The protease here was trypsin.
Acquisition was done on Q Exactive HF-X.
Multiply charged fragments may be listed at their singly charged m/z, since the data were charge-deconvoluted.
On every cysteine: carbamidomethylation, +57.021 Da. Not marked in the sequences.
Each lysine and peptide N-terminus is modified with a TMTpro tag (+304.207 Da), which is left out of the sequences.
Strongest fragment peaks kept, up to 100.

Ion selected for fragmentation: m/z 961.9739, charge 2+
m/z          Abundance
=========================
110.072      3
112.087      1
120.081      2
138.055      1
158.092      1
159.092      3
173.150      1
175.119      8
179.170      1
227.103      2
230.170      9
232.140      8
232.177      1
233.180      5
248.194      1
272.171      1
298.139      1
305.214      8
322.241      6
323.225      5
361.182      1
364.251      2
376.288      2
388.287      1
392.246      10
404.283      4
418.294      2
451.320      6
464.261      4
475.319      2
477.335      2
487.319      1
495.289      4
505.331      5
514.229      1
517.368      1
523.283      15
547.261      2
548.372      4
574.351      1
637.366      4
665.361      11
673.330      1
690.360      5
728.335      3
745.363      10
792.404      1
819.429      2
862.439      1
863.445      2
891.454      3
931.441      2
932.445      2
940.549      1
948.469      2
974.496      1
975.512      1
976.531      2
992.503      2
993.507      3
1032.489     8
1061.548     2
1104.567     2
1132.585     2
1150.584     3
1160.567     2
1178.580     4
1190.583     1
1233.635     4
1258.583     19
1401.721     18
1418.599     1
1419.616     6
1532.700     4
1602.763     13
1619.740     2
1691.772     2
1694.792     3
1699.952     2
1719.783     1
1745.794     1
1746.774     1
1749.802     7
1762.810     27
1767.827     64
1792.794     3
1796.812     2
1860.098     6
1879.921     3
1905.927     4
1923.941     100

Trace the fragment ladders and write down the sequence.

Precursor: m/z 961.9739; charge: 2+; neutral mass: 1921.933 Da.

With water plus a proton (19.018) as the starting point, the y ladder from the C-terminus reads:
y1 175.119: +156.101 = R
y2 232.140: +57.021 = G
y3 361.182: +129.042 = E
y4 547.261: +186.079 = W
y6 745.363: +198.102 = a gap that may be P + T (this step gives no order)
y7 931.441: +186.078 = W
y8 1032.489: +101.048 = T
y10 1258.583: +226.094 = a gap that may be E + P (this step gives no order)
Spacing between the final y ion and MH+: 664.36 = an unresolved gap

From the N-terminus, the b series, with one proton (1.007) as its origin:
b1 392.246: +391.239 = S with the terminal +304.21
b2 505.331: +113.085 = L/I
b3 665.361: +160.030 = C(+57.02)
b5 891.454: +226.093 = a gap that may be E + P (this step gives no order)
b6 992.503: +101.049 = T
b7 1178.580: +186.077 = W

Result: SLC<gap 226.093>TW<gap 198.102>WEGR, incomplete where a mass is shown. L is written for L/I.

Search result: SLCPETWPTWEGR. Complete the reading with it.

- PE: calculated 226.095, observed 226.093
- PT: calculated 198.100, observed 198.102
The whole peptide comes to 1921.932 Da, against 1921.933 measured.

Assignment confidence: very high, 99%
Ions assigned: imm R-NH3 at 112.087 | y1-NH3 at 158.092 | imm W at 159.092 | y1 at 175.119 | y2 at 232.140 | intact tag at 305.214 | y3 at 361.182 | a1 at 364.251 | b1 at 392.246 | a2 at 477.335 | b2-H2O at 487.319 | b2 at 505.331 | int(PETW) at 514.229 | y4 at 547.261 | a3 at 637.366 | b3 at 665.361 | y6-NH3 at 728.335 | y6 at 745.363 | b5 at 891.454 | y7 at 931.441 | y7 iso1 at 932.445 | b6-H2O at 974.496 | b6 at 992.503 | y8 at 1032.489 | a7 at 1150.584 | b7-H2O at 1160.567 | b7 at 1178.580 | y10 at 1258.583